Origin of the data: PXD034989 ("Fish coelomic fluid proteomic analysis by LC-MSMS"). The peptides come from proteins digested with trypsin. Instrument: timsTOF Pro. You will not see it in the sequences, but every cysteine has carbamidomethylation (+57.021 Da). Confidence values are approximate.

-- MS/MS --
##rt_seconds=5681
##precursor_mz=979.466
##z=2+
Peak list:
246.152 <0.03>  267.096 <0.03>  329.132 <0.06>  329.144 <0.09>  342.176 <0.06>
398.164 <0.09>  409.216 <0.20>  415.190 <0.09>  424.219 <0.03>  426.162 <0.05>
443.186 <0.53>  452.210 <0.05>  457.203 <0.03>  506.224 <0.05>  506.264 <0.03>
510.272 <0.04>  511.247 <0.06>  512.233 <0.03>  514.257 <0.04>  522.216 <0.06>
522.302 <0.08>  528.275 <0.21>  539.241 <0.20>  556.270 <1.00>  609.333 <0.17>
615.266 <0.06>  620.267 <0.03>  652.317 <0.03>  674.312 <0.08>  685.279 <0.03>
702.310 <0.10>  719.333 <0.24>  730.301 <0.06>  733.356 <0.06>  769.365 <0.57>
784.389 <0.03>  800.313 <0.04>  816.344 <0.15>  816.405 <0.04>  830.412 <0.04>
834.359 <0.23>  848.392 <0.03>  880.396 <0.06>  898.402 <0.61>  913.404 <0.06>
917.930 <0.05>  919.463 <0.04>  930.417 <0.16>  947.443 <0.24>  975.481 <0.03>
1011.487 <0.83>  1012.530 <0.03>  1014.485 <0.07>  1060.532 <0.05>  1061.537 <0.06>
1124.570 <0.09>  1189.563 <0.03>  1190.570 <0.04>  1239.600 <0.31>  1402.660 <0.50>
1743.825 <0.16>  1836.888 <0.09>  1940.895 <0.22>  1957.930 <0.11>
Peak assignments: y2+ (246.152); y3+ (409.216); y4+ (522.302); y5+ (609.333); y6+ (769.365); y7+ (898.402); y8+ (1011.487); y9+ (1124.570); y10+ (1239.600); y11+ (1402.660); y14+ (1743.825); b3+ (329.144); b4+ (443.186); b5+ (556.270); b6+ (719.333); b7+ (834.359); b8+ (947.443); b9+ (1060.532); b10+ (1189.563); y7-H2O+ (880.396); b4-NH3+ (426.162); b5-NH3+ (539.241); b6-NH3+ (702.310); b7-H2O+ (816.344); b8-NH3+ (930.417); a4+ (415.190); a5+ (528.275); parent+ (1957.930); internal NNI (342.176); internal NIYD (506.224); b9+ isotope (1061.537); b10+ isotope (1190.570)
Best hit: DVNNIYDILECSLYAR
Chance of being right: 0.99
Modified residues: only the fixed ones | Monoisotopic mass: 1956.9251 Da | Intensity explained: 81% | Stretches of unproven order: D1-V2, A15-R16